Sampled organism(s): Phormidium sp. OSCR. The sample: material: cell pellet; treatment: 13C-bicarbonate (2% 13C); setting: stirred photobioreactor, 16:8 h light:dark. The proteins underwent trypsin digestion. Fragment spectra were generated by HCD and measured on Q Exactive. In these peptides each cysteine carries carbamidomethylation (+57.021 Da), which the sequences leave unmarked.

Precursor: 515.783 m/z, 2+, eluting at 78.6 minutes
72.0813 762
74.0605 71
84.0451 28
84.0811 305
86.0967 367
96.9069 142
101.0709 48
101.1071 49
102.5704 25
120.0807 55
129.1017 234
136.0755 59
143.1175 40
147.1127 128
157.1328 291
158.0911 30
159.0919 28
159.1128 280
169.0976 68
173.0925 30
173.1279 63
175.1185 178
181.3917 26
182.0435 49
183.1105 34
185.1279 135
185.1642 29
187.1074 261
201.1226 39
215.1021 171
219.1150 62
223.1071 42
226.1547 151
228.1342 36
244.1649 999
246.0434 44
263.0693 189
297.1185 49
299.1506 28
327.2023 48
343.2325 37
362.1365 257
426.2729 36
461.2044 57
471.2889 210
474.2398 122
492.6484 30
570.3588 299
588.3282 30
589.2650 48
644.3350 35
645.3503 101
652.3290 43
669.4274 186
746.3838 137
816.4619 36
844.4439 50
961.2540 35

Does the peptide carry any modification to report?
Yes: oxidation on M3.

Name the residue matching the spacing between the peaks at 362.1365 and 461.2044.
The residue matching the gap of 99.0679 is valine (V), residue mass 99.0684.

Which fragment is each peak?
147.1127 (y(1) +K), 244.1649 (y(2) +P), 343.2325 (y(3) +V), 471.2889 (y(5) +GA), 570.3588 (y(6) +V), 669.4274 (y(7) +V), 816.4619 (y(8) +M(+15.99)), 215.1021 (b(2) +VD), 362.1365 (b(3) +M(+15.99)), 461.2044 (b(4) +V), 129.1017 (y(1)-H2O), 226.1547 (y(2)-H2O), 187.1074 (a(2)), 228.1342 (VGA internal), 263.0693 (DM(+15.99) internal), 327.2023 (VVGA internal), 72.0813 (immonium V), 84.0811 (immonium K-NH3), 101.1071 (immonium K)

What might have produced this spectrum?
VDM(+15.99)VVGAVPK (high, 99%)

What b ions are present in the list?
b2, b3 and b4.

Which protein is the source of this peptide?
Thioredoxin (Osc7112_1951, K9VFY7, Phormidium nigroviride), residues 87 to 96 (not unique: other genes encoding it, 1).

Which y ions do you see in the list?
y1, y2, y3, y5, y6, y7 and y8.